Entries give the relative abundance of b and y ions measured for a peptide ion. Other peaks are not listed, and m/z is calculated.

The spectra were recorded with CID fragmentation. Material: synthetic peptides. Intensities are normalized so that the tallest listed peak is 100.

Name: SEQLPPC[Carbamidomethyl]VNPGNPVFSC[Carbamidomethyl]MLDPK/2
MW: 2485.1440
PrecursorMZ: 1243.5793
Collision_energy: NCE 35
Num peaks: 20
763.3477 2 y6
850.3798 4 y7
911.4291 10 b8
997.4482 5 y8
1014.9706 100 y18(2+)
1025.4720 15 b9
1071.5127 5 y19(2+)
1096.5166 1 y9
1122.5248 3 b10
1179.5463 32 b11
1193.5693 15 y10
1200.0632 7 y21(2+)
1293.5892 7 b12
1307.6123 2 y11
1364.6337 3 y12
1461.6865 24 y13
1575.7294 15 y14
1636.7788 3 b15
1674.7979 3 y15
1931.8812 4 y17

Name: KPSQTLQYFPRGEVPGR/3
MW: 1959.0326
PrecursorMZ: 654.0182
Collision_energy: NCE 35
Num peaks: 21
226.1550 5 b2
313.1870 1 b3
329.1932 2 y3
428.2616 8 y4
434.2434 5 y8(2+)
507.7776 6 y9(2+)
589.3093 4 y10(2+)
595.8138 2 b10(2+)
614.3256 4 y6
673.8644 1 b11(2+)
709.8806 11 y12(2+)
760.4044 21 y13(2+)
766.8964 7 b13(2+)
816.4307 10 b14(2+)
824.4337 30 y14(2+)
864.9570 2 b15(2+)
867.9497 61 y15(2+)
893.4678 5 b16(2+)
916.4761 100 y16(2+)
946.4993 1 b8
1093.5676 1 b9

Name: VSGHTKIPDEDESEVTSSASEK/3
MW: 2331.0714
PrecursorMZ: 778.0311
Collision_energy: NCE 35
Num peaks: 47
363.1874 5 y3
381.1881 3 b4
434.2245 6 y4
468.2509 4 b9(2+)
469.2273 2 y9(2+)
482.2358 4 b5
512.7433 1 y10(2+)
521.2566 12 y5
532.7722 4 b10(2+)
577.2646 2 y11(2+)
590.2856 23 b11(2+)
608.2886 37 y6
610.3307 7 b6
634.7781 3 y12(2+)
654.8069 42 b12(2+)
698.3230 32 b13(2+)
699.2994 4 y13(2+)
709.3363 100 y7
723.4148 33 b7
756.8128 10 y14(2+)
762.8442 74 b14(2+)
805.3392 43 y15(2+)
808.4047 68 y8
812.3785 72 b15(2+)
820.4676 1 b8
861.8812 9 y16(2+)
862.9023 31 b16(2+)
906.4183 8 b17(2+)
925.9287 9 y17(2+)
935.4945 4 b9
937.4473 35 y9
949.9343 5 b18(2+)
976.4526 27 y18(2+)
985.4529 10 b19(2+)
1024.4794 46 y10
1028.9689 4 b20(2+)
1044.9821 3 y19(2+)
1064.5371 6 b10
1073.4928 6 y20(2+)
1093.4902 8 b21(2+)
1117.0088 3 y21(2+)
1153.5219 12 y11
1179.5641 4 b11
1268.5488 7 y12
1308.6067 4 b12
1397.5914 4 y13
1609.6711 2 y15

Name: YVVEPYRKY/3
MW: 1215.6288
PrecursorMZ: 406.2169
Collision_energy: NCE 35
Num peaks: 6
263.1390 12 b2
363.7003 11 y5(2+)
428.2216 2 y6(2+)
477.7558 100 y7(2+)
527.2900 8 y8(2+)
726.3933 4 y5

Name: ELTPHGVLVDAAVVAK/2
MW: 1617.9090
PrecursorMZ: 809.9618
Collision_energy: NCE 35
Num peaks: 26
317.2183 7 y3
558.3610 26 y6
578.2933 4 b5
589.8482 44 y12(2+)
602.3220 7 b12(2+)
635.3148 4 b6
638.3746 100 y13(2+)
651.8563 7 b13(2+)
673.3879 15 y7
688.8984 22 y14(2+)
734.3832 15 b7
736.9090 7 b15(2+)
745.4405 7 y15(2+)
772.4564 15 y8
847.4672 7 b8
885.5404 48 y9
946.5356 7 b9
984.6088 15 y10
1041.6302 48 y11
1061.5626 11 b10
1178.6892 11 y12
1203.6368 7 b12
1275.7419 19 y13
1302.7052 11 b13
1401.7737 7 b14
1472.8108 4 b15

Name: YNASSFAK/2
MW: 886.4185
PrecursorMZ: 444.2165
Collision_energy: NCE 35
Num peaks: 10
147.1128 4 y1
218.1499 2 y2
278.1135 50 b2
349.1506 13 b3
365.2183 3 y3
436.1827 23 b4
452.2504 12 y4
539.2824 28 y5
610.3195 100 y6
724.3624 17 y7

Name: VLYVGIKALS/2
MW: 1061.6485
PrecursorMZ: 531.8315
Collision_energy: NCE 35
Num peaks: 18
213.1598 19 b2
219.1339 24 y2
344.2236 14 y7(2+)
376.2231 27 b3
387.2496 3 b7(2+)
418.2660 22 y4
422.7682 8 b8(2+)
425.7553 22 y8(2+)
475.2915 35 b4
479.3102 54 b9(2+)
482.2973 11 y9(2+)
588.3715 100 y6
645.3970 22 b6
687.4399 35 y7
773.4920 5 b7
844.5291 24 b8
850.5033 68 y8
957.6132 32 b9

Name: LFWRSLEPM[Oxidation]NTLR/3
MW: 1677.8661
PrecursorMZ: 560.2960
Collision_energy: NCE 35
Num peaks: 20
261.1598 11 b2
374.1945 72 y6(2+)
389.2507 1 y3
402.2318 5 b6(2+)
438.7158 2 y7(2+)
466.7531 25 b7(2+)
503.2936 7 y4
515.2795 2 b8(2+)
538.7739 3 y9(2+)
588.7972 2 b9(2+)
603.3401 1 b4
616.8244 5 y10(2+)
650.3290 2 y5
690.3722 2 b5
709.8641 100 y11(2+)
747.3818 32 y6
783.3983 10 y12(2+)
803.4563 6 b6
876.4244 5 y7
932.4988 36 b7

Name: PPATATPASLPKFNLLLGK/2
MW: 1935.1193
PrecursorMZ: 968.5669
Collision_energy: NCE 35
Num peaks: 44
317.2183 5 y3
367.1976 13 b4
430.3024 8 y4
438.2347 11 b5
539.2824 32 b6
543.3865 4 y5
571.8684 2 y10(2+)
636.3351 1 b7
640.3559 3 b13(2+)
650.9030 1 y12(2+)
657.4294 10 y6
697.3774 6 b14(2+)
699.4294 9 y13(2+)
707.3723 12 b8
749.9532 3 y14(2+)
753.9194 6 b15(2+)
785.4718 2 y15(2+)
794.4043 11 b9
804.4978 13 y7
810.4614 10 b16(2+)
835.9956 7 y16(2+)
867.0034 11 b17(2+)
871.5142 22 y17(2+)
895.5142 7 b18(2+)
907.4883 51 b10
920.0406 22 y18(2+)
932.5928 7 y8
1004.5411 2 b11
1029.6455 57 y9
1132.6361 7 b12
1142.7296 13 y10
1229.7616 9 y11
1279.7045 7 b13
1300.7987 5 y12
1393.7474 5 b14
1397.8514 100 y13
1498.8992 22 y14
1506.8315 11 b15
1569.9363 6 y15
1619.9155 10 b16
1670.9840 4 y16
1732.9996 2 b17
1742.0211 2 y17
1790.0211 1 b18

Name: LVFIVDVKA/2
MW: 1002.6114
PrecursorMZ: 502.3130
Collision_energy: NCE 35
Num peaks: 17
213.1598 26 b2
218.1499 3 y2
317.2183 8 y3
360.2282 8 b3
396.2367 12 y7(2+)
432.2453 9 y4
445.7709 11 y8(2+)
457.7891 38 b8(2+)
473.3122 15 b4
531.3137 18 y5
572.3807 12 b5
644.3978 15 y6
687.4076 11 b6
786.4760 14 b7
791.4662 100 y7
890.5346 2 y8
914.5710 3 b8

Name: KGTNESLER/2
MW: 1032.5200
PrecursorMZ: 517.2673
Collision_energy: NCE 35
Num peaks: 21
175.1190 23 y1
186.1237 6 b2
201.1108 4 b4(2+)
287.1714 5 b3
304.1616 7 y2
365.6901 6 b7(2+)
374.1852 2 y6(2+)
401.2143 6 b4
417.2456 8 y3
424.7090 3 y7(2+)
430.2114 1 b8(2+)
453.2198 4 y8(2+)
504.2776 36 y4
530.2569 5 b5
617.2889 2 b6
633.3203 21 y5
730.3730 10 b7
747.3632 14 y6
848.4108 19 y7
859.4156 21 b8
905.4323 100 y8